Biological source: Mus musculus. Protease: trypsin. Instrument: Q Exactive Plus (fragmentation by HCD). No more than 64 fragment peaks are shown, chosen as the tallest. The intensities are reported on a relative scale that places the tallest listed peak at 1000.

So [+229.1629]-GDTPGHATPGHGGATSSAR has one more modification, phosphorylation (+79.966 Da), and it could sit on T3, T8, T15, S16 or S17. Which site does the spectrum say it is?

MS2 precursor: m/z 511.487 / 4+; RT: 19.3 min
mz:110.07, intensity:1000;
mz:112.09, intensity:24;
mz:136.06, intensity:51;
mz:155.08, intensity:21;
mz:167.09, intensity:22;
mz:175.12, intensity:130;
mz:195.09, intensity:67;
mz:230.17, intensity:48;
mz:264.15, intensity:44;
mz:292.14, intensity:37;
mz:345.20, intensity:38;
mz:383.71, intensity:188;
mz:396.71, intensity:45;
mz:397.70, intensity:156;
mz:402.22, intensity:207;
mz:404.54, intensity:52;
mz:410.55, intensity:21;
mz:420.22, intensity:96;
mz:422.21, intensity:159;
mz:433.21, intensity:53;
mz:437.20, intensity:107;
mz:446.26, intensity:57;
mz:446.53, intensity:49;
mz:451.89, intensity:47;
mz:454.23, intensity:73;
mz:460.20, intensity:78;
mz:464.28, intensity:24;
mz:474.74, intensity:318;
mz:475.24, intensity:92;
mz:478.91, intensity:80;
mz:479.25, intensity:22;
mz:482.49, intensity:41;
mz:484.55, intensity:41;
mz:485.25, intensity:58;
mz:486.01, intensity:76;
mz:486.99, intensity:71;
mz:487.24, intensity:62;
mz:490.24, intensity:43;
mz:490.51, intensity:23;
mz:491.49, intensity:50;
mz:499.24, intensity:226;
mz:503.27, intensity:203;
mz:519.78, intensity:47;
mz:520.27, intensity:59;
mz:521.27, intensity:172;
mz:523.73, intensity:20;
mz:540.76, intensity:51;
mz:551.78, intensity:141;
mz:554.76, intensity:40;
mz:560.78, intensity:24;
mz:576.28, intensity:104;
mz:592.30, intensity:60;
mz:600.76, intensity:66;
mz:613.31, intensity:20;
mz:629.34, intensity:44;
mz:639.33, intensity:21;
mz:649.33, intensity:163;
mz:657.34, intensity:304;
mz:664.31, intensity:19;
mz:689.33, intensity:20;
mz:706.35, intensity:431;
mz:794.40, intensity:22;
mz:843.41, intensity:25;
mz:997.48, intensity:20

Localization to T8 is in line with b6 2+ at 397.70, b5 at 657.34 and b6 at 794.40; localization to T3 is not. The ion evidence from y11 2+ at 499.24, y5 at 521.27 and y8 at 706.35 matches a modified T8 and not a modification on T15. T8, not S16, is consistent with y11 2+ at 499.24, y5 at 521.27 and y8 at 706.35. It is on T8, making the peptide [+229.1629]-GDTPGHAT[+79.9663]PGHGGATSSAR.

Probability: 0.99
Peak assignments: Imm-H (110.07); Imm-R-NH3 (112.09); int PG (155.08); int GH-CO (167.09); y1 (175.12); int GH (195.09); tag ion (230.17); int PGH (292.14); b6 2+ (397.70); b2 (402.22); y4 (420.22); y9 2+ (422.21); b11 3+ (446.53); b8-H3PO4 2+ (474.74); b13 3+ (484.55); b3-H2O (485.25); precursor-H3PO4 4+ (486.99); precursor-H3PO4 4+ isotope (487.24); y11-H2O 2+ (490.24); y11 2+ (499.24); b3 (503.27); y5 (521.27); b8 2+ (523.73); y12-H3PO4 2+ (540.76); b10-H3PO4 2+ (551.78); y13-H3PO4 2+ (576.28); y6 (592.30); b10 2+ (600.76); a5 (629.34); b5-H2O (639.33); y7 (649.33); b5 (657.34); y8 (706.35); b6 (794.40); y9 (843.41); y11 (997.48)